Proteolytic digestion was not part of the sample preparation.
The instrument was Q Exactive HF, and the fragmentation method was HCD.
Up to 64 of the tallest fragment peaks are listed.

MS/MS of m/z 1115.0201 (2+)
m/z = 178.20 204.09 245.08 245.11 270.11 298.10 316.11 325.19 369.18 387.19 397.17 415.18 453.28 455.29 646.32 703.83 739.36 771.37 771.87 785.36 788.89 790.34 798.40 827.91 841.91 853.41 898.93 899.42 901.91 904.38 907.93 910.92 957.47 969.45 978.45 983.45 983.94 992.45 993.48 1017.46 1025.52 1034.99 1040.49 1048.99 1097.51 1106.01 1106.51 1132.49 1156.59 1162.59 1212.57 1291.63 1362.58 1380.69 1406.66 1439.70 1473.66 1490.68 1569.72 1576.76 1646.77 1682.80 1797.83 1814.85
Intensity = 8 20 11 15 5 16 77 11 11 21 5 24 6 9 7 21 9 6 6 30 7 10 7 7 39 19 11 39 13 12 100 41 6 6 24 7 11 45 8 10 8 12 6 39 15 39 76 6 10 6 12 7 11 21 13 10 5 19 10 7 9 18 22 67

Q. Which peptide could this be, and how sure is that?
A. EDAVPAGVKTEDINHEDYLN
P(correct): 99%

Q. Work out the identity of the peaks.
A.
790.34,y6
904.38,y7
1017.46,y8
1132.49,y9
1362.58,y11
1490.68,y12
1646.77,y14
1814.85,y16
907.93,y16²⁺
957.47,y17²⁺
245.08,b2
316.11,b3
415.18,b4
739.36,b8
1212.57,b12
1439.70,b14
1576.76,b15
788.89,b15²⁺
853.41,b16²⁺
910.92,b17²⁺
992.45,b18²⁺
1048.99,b19²⁺
1473.66,y12-NH3
1797.83,y16-NH3
898.93,y16-H2O²⁺
899.42,y16-NH3²⁺
298.10,b3-H2O
397.17,b4-H2O
901.91,b17-H2O²⁺
983.45,b18-H2O²⁺
983.94,b18-NH3²⁺
1040.49,b19-NH3²⁺
387.19,a4
1106.01,precursor-H2O²⁺
1106.51,precursor-NH3²⁺
325.19,internal VPAG
453.28,internal PAGVK

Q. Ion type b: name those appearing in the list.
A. b2, b3, b4, b8, b12, b14, b15, b16, b17, b18 and b19.